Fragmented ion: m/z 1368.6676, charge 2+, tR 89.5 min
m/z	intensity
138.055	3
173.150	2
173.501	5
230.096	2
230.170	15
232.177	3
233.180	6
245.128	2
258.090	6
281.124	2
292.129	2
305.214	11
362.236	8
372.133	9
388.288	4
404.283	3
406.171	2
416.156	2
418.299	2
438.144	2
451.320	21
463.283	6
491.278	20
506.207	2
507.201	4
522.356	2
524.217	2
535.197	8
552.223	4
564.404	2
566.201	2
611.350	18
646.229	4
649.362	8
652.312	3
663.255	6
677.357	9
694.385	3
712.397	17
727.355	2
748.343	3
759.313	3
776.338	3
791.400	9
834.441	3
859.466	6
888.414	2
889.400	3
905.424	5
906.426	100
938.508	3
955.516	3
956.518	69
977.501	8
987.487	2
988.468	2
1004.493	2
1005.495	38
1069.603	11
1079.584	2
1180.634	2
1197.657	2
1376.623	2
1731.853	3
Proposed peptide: (tmtpro)-GEWNDVPC(cam)NYQLPFTC(cam)K(tmtpro) (0.99)
Molecular formula: C110[13C]14H184N26[15N]4O35S2
Precursor error: -4.6 ppm
Explained intensity: 83%
Backbone bonds with an ion: 14 of 16
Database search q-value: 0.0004
Measured neutral mass: 2735.321 Da
Residues whose order the peaks leave open: P7-N9
Assignments: 451.320 (y1); 611.350 (y2); 712.397 (y3); 859.466 (y4); 956.518 (y5); 1069.603 (y6); 1197.657 (y7); 1731.853 (y11); 362.236 (b1); 491.278 (b2); 677.357 (b3); 791.400 (b4); 906.426 (b5); 1005.495 (b6); 1376.623 (b9); 694.385 (y3-H2O); 938.508 (y5-H2O); 1180.634 (y7-NH3); 888.414 (b5-H2O); 889.400 (b5-NH3); 987.487 (b6-H2O); 988.468 (b6-NH3); 463.283 (a2); 649.362 (a3); 977.501 (a6); 230.096 (int. PC(cam)-CO); 245.128 (int. PF); 258.090 (int. PC(cam)); 292.129 (int. YQ); 372.133 (int. PC(cam)N); 406.171 (int. NYQ); 416.156 (int. WND); 438.144 (int. C(cam)NY); 506.207 (int. PFTC(cam)); 535.197 (int. PC(cam)NY); 566.201 (int. C(cam)NYQ); 663.255 (int. PC(cam)NYQ); 776.338 (int. PC(cam)NYQL); 305.214 (cleaved tag)

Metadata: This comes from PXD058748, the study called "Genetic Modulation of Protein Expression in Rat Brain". The sample was obtained from Rattus norvegicus. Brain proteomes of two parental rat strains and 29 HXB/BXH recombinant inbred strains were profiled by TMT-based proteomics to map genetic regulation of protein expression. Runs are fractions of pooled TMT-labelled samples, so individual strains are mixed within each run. Recorded for this sample: material: whole brain. The digestion used trypsin. MS2 spectra: HCD, acquired on Orbitrap Fusion.